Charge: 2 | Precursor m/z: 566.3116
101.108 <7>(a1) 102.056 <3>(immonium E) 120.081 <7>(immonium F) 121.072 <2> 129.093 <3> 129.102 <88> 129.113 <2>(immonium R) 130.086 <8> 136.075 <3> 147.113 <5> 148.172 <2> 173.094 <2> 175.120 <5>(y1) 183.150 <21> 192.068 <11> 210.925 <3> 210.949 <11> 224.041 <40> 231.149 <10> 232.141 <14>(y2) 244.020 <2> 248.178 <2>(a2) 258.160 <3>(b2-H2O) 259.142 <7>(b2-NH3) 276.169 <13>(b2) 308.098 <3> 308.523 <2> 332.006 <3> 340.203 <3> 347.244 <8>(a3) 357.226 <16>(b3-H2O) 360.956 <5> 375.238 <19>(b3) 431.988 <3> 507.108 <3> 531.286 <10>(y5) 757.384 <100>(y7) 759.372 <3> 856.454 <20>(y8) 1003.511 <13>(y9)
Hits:
- KFVPEGIEGR (secure)
PTMs: none
Chemical formula: C51H82N14O15
Theoretical neutral mass: 1130.6084 Da
Mass error: +0.2 ppm
Cleavages seen: 6 of 9
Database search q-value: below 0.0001
Measured neutral mass: 1130.609 Da
Order not shown by the fragments: P4-E5, G6-E8

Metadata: Organism(s): Bacillus subtilis subsp. subtilis str. 168. Experimental condition: strain: 168. Digestion enzyme: trypsin. The instrument was Q Exactive.